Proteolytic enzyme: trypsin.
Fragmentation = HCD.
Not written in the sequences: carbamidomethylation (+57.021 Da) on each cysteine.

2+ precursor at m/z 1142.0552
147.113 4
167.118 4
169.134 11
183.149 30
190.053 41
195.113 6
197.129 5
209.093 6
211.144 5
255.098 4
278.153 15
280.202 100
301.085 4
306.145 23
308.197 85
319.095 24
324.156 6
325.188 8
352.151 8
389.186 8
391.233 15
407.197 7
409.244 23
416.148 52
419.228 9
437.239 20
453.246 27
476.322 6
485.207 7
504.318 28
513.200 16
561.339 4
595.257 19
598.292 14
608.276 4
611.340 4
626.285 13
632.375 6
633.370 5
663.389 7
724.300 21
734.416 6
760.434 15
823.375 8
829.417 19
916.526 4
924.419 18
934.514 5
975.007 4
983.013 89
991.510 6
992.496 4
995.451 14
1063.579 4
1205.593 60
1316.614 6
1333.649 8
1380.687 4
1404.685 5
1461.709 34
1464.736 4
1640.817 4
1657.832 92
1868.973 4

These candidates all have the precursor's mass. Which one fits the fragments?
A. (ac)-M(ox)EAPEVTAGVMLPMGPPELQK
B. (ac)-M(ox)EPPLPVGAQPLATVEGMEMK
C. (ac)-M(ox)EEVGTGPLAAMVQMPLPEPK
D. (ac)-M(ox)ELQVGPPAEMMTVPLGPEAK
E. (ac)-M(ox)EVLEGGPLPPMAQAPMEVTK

Candidate B. The counts of b and y ions that match are 4 for A, 20 for B, 4 for C, 4 for D and 4 for E.

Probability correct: 99%
What each peak is: 1657.832 [y16], 983.013 [y19^2], 308.197 [int PPL], 1205.593 [y11], 416.148 [b3], 190.053 [b1], 1461.709 [y14], 183.149 [int PL-28], 504.318 [int PPLPV], 453.246 [int PVGAQ], 319.095 [b2], 306.145 [int EPP-18], 724.300 [y6], 437.239 [int EPPL], 595.257 [y5], 829.417 [y16^2], 924.419 [y8], 513.200 [b4], 278.153 [y2], 598.292 [a5], 995.451 [y9], 626.285 [b5], 169.134 [int PV-28], 389.186 [y3-18], 823.375 [y7], 352.151 [b3-64], 1333.649 [y12], 325.188 [int PVGA], 485.207 [a4], 407.197 [y3], 1316.614 [y12-17], 324.156 [int EPP], 195.113 [int PP], 211.144 [int PL], 197.129 [int PV], 1404.685 [y13], 167.118 [int PP-28], 255.098 [b2-64], 301.085 [b2-18], 561.339 [int PPLPVG], 147.113 [y1], 608.276 [b5-18], 611.340 [int PLATVE]